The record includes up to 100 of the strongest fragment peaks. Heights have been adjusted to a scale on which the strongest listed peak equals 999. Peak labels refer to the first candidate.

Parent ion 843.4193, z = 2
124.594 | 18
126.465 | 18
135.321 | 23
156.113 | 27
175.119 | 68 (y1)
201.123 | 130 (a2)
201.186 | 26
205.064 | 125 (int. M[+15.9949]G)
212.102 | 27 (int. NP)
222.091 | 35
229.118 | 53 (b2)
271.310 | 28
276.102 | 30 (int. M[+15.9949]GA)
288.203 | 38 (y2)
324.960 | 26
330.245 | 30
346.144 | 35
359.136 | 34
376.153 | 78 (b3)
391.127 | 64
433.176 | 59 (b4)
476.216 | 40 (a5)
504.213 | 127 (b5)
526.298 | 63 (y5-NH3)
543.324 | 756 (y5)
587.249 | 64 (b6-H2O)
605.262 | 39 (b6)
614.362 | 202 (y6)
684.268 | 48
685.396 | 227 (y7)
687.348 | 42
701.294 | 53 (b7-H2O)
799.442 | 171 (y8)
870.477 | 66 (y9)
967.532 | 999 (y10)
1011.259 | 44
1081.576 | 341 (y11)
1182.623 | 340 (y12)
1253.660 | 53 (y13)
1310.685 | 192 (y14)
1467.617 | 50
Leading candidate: DIM[+15.9949]GATNPANAAPGTIR
How sure: almost certain, 99%
Chemical formula: C69H116N22O25S
Calculated mass: 1684.8203 Da
Matched intensity: 89%
Bond coverage: 13 of 16
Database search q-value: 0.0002
Species: Candidatus Thiodictyon
Stretches of unproven order: D1-I2, P13-T15

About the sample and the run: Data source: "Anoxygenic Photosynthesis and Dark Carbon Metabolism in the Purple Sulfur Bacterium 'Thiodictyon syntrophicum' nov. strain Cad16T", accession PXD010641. The sample was taken from Candidatus Thiodictyon syntrophicum str. Cad16. Conditions of this sample: strain: Cad16T; genome: GCA_002813775.1; material: cells from in situ dialysis bag culture; medium: autotrophic Pfennig's medium II; setting: Lake Cadagno chemocline, in situ. The digesting enzyme was trypsin. Mass spectrometer Q Exactive, fragmentation HCD.